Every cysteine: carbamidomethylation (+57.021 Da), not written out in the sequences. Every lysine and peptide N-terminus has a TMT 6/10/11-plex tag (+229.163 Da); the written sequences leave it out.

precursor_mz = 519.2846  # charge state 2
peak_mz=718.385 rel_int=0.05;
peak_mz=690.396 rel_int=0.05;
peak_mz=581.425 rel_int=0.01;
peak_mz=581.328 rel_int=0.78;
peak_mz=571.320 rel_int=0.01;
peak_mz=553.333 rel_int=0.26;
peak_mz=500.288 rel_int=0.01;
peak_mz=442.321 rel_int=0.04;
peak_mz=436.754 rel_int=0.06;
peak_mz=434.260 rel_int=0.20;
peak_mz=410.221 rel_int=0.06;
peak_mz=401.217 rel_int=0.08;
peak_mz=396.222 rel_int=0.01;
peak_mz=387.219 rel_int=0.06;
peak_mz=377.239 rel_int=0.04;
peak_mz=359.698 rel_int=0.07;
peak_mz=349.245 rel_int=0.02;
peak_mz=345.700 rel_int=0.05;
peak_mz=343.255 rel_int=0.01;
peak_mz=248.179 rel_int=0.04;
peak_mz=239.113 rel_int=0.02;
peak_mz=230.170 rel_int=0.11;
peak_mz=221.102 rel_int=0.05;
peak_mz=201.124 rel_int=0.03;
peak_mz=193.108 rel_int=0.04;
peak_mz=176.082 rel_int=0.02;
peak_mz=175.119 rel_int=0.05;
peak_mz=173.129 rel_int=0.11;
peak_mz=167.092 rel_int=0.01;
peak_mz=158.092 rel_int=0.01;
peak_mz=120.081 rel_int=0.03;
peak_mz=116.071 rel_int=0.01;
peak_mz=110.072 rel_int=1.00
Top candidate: FGFHTVT
Certainty: 80%
Observed mass: 1036.555 Da
Peak labels: b1 +F (377.239) | b2 +G (434.260) | b3 +F (581.328) | b4 +H (718.385) | b4 2+ (359.698) | b5 2+ +T (410.221) | y2-H2O (201.124) | b5-H2O 2+ (401.217) | a1 (349.245) | a3 (553.333) | a4 (690.396) | internal-HT-H2O (221.102) | internal-HT (239.113) | H immonium (110.072) | F immonium (120.081) | cleaved tag (230.170)

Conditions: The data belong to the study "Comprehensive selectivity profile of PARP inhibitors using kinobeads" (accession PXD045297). The sample was sourced from Homo sapiens. Lysate mix (HEK293, K-562, placenta, HepG2) incubated with kinobeads and inhibitor dose series (30 uM start, 5-fold dilution); TMT labelled, no offline fractionation, Orbitrap LC-MS/MS. Conditions of this sample: material: lysate mix of HEK293, K-562, HepG2 cells and placenta; method: kinobeads pull-down, TMT labelled. The digest was prepared with trypsin.